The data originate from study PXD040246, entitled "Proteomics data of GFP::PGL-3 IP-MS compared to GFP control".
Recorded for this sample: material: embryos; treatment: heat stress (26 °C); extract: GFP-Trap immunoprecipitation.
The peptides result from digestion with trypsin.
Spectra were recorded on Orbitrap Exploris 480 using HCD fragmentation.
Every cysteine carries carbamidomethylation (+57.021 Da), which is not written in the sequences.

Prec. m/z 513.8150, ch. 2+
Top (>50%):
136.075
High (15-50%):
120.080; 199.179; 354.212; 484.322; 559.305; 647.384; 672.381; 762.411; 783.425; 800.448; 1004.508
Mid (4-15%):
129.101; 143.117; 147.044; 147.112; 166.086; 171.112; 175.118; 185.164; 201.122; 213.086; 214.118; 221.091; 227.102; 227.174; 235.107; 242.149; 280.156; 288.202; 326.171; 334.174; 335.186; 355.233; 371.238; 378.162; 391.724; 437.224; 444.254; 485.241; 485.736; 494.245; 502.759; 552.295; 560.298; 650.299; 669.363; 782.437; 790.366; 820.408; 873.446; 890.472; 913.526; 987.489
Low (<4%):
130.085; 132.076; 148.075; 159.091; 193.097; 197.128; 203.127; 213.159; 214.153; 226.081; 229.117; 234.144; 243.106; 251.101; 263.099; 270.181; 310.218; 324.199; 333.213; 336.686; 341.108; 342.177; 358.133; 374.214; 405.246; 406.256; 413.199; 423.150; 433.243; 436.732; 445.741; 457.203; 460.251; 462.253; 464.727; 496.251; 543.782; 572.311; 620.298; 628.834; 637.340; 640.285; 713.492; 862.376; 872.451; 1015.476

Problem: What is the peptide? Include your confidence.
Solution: LLQLPEVSK
Assignment confidence: 0.99

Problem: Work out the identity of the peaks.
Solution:
559.305	y(5)
199.179	a(2)
672.381	y(6)
800.448	y(7)
783.425	y(7)-NH3
129.101	y(1)-H2O
391.724	y(7)-H2O^2
227.174	b(2)
355.233	b(3)
913.526	y(8)
782.437	y(7)-H2O
326.171	internal-PEV
280.156	y(5)^2
147.112	y(1)
333.213	y(3)
413.199	internal-PEVS
234.144	y(2)
130.085	y(1)-NH3
462.253	y(4)

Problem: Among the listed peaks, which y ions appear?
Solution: y1, y2, y3, y4, y5, y6, y7 and y8.